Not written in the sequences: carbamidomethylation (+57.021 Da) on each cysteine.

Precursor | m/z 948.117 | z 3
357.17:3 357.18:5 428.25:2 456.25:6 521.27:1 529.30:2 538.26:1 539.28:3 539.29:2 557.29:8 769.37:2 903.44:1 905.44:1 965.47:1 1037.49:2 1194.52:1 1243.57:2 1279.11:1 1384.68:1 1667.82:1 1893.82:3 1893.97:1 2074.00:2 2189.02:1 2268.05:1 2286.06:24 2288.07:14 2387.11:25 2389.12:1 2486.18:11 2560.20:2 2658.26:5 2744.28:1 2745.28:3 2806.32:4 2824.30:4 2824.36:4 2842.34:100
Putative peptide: PSTAVTPDGSFDNGIITHEYGHGISNR
Estimated probability: 0.90
Modifications: none
Theoretical neutral mass: 2841.3318 Da
Cleavages seen: 11 of 26
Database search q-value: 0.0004
Specificity: one end was not made by the enzyme
Residues the ladder does not order: G9-S10, F11-D12, N13-E19, Y20-R27
Ions assigned:
357.17 3 unassigned
357.18 5 b4
428.25 2 a5
456.25 6 b5
521.27 1 unassigned
529.30 2 a6
538.26 1 unassigned
539.28 3 b6-H2O
539.29 2 unassigned
557.29 8 b6
769.37 2 b8
903.44 1 y8
905.44 1 unassigned
965.47 1 y17^2+
1037.49 2 y19^2+
1194.52 1 unassigned
1243.57 2 y23^2+
1279.11 1 y24^2+
1384.68 1 unassigned
1667.82 1 y15
1893.82 3 unassigned
1893.97 1 unassigned
2074.00 2 y19
2189.02 1 y20
2268.05 1 y21-H2O
2286.06 24 y21
2288.07 14 unassigned
2387.11 25 y22
2389.12 1 unassigned
2486.18 11 y23
2560.20 2 unassigned
2658.26 5 y25
2744.28 1 unassigned
2745.28 3 y26
2806.32 4 unassigned
2824.30 4 unassigned
2824.36 4 unassigned
2842.34 100 prec

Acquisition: The sample analysed here came from Chryseobacterium nematophagum. The sample: material: culture supernatant (secreted proteins); genotype: wild type; time: overnight culture; extract: TCA precipitation. Digested with trypsin. Tandem mass spectra were obtained on timsTOF HT.